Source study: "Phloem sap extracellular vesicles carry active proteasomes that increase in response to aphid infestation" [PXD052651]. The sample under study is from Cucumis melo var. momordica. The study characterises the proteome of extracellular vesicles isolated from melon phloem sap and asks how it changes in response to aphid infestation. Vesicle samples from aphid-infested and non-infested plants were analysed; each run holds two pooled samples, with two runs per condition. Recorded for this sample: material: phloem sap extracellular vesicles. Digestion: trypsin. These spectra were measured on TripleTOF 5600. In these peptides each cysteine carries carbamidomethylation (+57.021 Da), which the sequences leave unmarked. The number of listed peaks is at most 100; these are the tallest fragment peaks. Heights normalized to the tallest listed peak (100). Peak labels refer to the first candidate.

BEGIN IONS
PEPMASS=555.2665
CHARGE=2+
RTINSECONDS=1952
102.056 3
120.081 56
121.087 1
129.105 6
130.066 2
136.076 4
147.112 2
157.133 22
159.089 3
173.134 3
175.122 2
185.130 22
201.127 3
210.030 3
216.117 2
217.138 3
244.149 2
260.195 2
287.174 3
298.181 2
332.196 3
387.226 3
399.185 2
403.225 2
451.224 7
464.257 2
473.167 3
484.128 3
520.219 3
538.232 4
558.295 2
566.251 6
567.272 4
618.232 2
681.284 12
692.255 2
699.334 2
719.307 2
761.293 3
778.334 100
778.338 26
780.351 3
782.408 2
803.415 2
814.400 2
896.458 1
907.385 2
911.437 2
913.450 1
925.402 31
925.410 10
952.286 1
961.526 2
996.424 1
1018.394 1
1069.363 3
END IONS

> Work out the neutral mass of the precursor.
Result 1108.518 Da; calc: (m/z − 1.00728) × 2.

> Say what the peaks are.
y1+ 175.12, y3+ 451.22, y4+ 566.25, y5+ 681.28, y6+ 778.34, y7+ 925.40, b2+ 185.13, b3+ 332.20, y7-H2O+ 907.39, a2+ 157.13, Imm-E 102.06, Imm-F 120.08

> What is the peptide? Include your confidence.
ALFPDDFER [99%]